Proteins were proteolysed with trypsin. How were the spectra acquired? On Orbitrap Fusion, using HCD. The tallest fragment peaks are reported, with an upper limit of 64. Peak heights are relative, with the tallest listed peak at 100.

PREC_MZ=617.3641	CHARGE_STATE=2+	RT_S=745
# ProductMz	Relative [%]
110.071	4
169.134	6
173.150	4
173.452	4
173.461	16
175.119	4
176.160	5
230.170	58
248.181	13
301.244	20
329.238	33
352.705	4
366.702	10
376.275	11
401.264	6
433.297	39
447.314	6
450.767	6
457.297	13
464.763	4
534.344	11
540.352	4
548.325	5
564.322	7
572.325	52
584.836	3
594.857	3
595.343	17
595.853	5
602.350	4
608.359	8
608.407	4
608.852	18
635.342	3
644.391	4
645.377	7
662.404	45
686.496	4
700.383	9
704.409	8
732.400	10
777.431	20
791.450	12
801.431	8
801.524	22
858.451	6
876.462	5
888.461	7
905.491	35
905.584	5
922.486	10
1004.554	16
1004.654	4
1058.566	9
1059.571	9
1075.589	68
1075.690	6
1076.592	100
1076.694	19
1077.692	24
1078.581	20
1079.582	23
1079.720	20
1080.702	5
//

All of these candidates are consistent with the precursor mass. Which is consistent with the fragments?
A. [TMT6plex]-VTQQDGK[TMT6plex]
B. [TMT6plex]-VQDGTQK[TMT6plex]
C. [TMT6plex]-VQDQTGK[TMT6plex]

C
Looking at matched b and y ions, we get 7 for A, 8 for B and 12 for C.

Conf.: very high, 99%
Matched peaks: 230.170: tag ion | 572.325: b3 | 662.404: y4 | 433.297: y2 | 905.491: y6 | 329.238: b1 | 301.244: a1 | 777.431: y5 | 608.852: parent-NH3^2 | 457.297: b2 | 534.344: y3 | 376.275: y1 | 700.383: b4 | 608.359: parent-H2O^2 | 801.431: b5 | 888.461: y6-NH3 | 645.377: y4-NH3 | 858.451: b6 | 644.391: y4-H2O